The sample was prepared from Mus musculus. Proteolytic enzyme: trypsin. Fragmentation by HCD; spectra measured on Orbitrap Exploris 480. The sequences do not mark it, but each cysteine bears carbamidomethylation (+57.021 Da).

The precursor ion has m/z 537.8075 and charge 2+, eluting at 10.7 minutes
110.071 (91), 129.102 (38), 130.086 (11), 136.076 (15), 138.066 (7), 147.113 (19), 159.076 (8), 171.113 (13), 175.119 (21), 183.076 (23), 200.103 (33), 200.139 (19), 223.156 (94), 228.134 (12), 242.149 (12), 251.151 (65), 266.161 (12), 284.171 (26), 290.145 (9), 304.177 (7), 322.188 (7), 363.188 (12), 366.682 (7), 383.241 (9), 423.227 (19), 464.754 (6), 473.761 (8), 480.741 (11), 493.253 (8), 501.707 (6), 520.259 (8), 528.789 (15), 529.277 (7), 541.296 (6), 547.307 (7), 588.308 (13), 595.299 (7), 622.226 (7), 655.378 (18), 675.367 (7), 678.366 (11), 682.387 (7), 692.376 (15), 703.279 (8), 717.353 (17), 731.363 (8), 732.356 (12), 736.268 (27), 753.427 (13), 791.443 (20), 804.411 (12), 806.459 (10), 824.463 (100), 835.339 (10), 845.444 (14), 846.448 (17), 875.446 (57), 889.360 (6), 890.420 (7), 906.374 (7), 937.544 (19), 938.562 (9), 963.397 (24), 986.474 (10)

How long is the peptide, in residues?
Residue count: 10.

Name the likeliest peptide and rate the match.
1. HIAAAVEVHK, probability 0.99

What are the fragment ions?
147.113,y1
284.171,y2
383.241,y3
682.387,y6
753.427,y7
824.463,y8
937.544,y9
251.151,b2
322.188,b3
692.376,b7
791.443,b8
464.754,b9++
129.102,y1-H2O
130.086,y1-NH3
266.161,y2-H2O
806.459,y8-H2O
304.177,b3-H2O
223.156,a2
171.113,int. AV
242.149,int. AAV
110.071,imm H

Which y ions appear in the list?
y1, y2, y3, y6, y7, y8 and y9.

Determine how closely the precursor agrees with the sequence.
Using the theoretical m/z of 537.8064, one obtains an error of +2.1 ppm.

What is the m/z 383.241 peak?
The signal at m/z 383.241 is annotated y3: the last 3 residues (VHK), charge 1+.

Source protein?
Fumarate hydratase, mitochondrial (Fh, P97807), residues 193 to 202.